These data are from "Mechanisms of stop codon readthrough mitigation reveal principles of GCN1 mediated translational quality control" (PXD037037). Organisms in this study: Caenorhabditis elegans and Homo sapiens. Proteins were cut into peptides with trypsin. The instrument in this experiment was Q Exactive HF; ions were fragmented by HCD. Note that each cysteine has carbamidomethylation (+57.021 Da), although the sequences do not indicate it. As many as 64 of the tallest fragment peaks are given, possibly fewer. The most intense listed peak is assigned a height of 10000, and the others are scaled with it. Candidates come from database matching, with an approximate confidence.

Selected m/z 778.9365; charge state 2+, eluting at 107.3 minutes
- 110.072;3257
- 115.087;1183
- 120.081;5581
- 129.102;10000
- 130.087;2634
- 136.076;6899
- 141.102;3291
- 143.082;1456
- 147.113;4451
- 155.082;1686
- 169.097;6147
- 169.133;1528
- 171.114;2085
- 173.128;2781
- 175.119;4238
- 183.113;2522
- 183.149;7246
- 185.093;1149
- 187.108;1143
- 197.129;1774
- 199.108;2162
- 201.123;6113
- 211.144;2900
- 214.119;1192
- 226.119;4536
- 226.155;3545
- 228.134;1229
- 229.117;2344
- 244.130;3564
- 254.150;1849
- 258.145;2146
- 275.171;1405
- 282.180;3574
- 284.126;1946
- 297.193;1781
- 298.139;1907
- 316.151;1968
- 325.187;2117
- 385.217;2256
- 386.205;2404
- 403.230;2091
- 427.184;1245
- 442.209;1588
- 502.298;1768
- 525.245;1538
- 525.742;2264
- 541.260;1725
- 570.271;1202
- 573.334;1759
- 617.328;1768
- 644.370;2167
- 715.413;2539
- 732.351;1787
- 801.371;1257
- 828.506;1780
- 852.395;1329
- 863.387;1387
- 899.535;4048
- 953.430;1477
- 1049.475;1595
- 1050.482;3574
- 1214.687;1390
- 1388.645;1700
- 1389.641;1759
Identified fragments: 147.113: y1 +K | 275.171: y2 +Q | 403.230: y3 +Q | 502.298: y4 +V | 573.334: y5 +A | 644.370: y6 +A | 715.413: y7 +A | 828.506: y8 +L | 899.535: y9 +A | 1214.687: y12 +DTV | 143.082: b2 +AA | 244.130: b3 +T | 129.102: y1-18 | 130.087: y1-17 | 258.145: y2-17 | 385.217: y3-18 | 386.205: y3-17 | 226.119: b3-18 | 325.187: b4-18 | 541.260: b6-18 | 115.087: a2 | 214.119: internal-AAA | 298.139: internal-TVD-18 | 316.151: internal-TVD
Peptide matches: {"AATVDTVALAAAVQQK": "near certain, 99%"}
Error: +0.9 ppm | Bonds covered: 12 of 15 | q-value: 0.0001 | Protein match: WW domain-containing protein ZK1098.1 (prp-40, P34600) | Neutral mass: 1555.858 Da